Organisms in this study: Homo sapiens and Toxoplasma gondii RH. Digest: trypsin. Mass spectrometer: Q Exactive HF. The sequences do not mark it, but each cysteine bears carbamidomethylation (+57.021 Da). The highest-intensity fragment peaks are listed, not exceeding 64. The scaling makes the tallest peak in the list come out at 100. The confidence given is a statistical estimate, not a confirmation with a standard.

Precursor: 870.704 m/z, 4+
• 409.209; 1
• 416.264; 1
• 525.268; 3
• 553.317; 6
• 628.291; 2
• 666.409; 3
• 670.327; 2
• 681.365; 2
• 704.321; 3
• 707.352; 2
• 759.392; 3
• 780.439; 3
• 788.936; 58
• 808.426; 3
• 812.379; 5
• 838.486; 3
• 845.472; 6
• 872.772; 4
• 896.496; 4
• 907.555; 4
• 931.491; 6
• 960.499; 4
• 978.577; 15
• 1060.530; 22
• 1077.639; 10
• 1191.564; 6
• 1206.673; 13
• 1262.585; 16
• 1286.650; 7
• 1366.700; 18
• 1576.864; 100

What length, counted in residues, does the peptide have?
Length: 31 residues.

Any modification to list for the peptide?
No.

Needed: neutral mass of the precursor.
Computed: 3478.787 Da. Method: (m/z − 1.00728) × 4.

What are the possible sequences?
1. AKETESITAEMAVAQETIPICEVAQLLHQLR (very strong, 99%)

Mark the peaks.
m/z 1576.864: y13
m/z 788.936: y13^2+
m/z 1060.530: b10
m/z 1366.700: y11
m/z 1262.585: b12
m/z 978.577: y8
m/z 1206.673: y10
m/z 1077.639: y9
m/z 553.317: y4
m/z 845.472: y14^2+
m/z 1191.564: b11
m/z 931.491: b9
m/z 907.555: y7
m/z 666.409: y5
m/z 759.392: b7
m/z 628.291: b6-18
m/z 670.327: PICEVA internal
m/z 416.264: y3

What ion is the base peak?
The signal at m/z 1576.864 is annotated y13: the last 13 residues (PICEVAQLLHQLR), charge 1+.

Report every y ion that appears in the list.
y3, y4, y5, y7, y8, y9, y10, y11, y13 and y14.

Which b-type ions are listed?
b7, b9, b10, b11 and b12.